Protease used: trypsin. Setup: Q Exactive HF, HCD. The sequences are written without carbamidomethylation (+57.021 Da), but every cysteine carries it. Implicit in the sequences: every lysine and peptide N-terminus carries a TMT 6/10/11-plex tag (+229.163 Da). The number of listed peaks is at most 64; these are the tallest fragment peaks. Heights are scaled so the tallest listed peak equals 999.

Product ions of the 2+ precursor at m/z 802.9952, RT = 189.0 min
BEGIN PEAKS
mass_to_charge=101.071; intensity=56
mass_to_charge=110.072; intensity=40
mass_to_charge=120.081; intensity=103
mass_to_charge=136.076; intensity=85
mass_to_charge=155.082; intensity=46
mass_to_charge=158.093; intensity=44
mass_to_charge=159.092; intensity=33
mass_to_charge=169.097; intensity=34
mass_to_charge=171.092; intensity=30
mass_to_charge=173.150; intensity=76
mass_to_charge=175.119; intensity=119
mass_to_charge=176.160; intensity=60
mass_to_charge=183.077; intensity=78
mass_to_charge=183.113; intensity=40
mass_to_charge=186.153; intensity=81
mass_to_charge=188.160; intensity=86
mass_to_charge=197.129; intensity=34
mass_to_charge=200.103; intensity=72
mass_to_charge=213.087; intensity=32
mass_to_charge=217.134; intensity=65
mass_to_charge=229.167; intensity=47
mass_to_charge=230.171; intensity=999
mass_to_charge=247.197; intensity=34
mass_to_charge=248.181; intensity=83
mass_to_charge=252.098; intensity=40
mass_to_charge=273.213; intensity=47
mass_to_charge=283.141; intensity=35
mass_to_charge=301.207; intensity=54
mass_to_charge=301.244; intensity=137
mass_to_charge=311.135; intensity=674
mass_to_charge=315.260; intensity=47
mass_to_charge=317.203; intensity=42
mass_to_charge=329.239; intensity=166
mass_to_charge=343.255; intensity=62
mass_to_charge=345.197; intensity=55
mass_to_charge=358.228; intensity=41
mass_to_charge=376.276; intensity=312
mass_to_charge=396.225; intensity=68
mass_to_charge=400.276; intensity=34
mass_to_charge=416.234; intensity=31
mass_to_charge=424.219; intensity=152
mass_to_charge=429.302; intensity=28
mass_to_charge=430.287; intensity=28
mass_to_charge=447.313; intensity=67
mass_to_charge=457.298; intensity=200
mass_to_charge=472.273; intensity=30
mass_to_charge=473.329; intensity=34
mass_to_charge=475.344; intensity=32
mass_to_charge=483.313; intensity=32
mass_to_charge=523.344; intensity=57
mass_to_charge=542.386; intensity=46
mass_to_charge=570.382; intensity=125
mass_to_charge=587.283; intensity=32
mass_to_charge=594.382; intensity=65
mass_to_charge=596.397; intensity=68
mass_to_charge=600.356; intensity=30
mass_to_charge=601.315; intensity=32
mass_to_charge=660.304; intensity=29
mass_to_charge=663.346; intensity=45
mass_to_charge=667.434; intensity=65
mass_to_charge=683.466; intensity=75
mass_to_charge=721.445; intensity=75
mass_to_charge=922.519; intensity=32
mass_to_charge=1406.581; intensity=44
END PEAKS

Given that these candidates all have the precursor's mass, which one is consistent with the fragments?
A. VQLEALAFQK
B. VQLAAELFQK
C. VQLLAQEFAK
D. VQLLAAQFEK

C, namely VQLLAQEFAK.

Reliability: very strong
Ion assignments: tag ion (230.171) | y1 (376.276) | b2 (457.298) | b1 (329.239) | a1 (301.244) | b3 (570.382) | F immonium (120.081) | b4 (683.466) | y2 (447.313) | y3 (594.382) | Q immonium (101.071) | a3 (542.386) | y6 (922.519) | y2-17 (430.287) | a2 (429.302)